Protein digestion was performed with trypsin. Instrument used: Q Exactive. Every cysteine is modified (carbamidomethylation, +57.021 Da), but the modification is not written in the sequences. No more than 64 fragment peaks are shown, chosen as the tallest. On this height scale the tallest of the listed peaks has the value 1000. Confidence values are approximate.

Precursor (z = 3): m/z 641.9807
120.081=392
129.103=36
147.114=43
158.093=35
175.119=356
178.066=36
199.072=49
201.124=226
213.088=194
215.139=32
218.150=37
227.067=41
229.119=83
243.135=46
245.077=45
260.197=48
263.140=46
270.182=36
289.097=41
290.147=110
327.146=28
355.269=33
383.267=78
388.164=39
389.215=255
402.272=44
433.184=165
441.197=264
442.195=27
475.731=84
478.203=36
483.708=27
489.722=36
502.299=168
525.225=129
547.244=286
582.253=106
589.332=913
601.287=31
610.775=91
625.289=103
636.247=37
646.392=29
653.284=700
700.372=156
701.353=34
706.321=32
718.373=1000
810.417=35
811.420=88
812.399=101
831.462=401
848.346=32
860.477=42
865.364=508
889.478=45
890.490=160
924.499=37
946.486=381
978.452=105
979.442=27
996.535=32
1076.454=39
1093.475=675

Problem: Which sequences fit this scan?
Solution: CQVHGAPDIDIESLVDR
Certainty: 0.99

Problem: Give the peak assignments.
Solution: {"y1-NH3+": 158.093, "y1+": 175.119, "internal SL": 201.124, "internal PD": 213.088, "internal IE-CO": 215.139, "internal DI": 229.119, "internal IE": 243.135, "b2+": 289.097, "y2+": 290.147, "b6++": 327.146, "b3+": 388.164, "y3+": 389.215, "b8++": 433.184, "internal PDID": 441.197, "y4+": 502.299, "b4+": 525.225, "b10++": 547.244, "y5+": 589.332, "a6+": 625.289, "b6+": 653.284, "y6-NH3+": 701.353, "y6+": 718.373, "y7+": 831.462, "b8+": 865.364, "y8+": 946.486, "b9+": 978.452, "b10-NH3+": 1076.454, "b10+": 1093.475}

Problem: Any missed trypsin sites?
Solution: Missed sites: 0.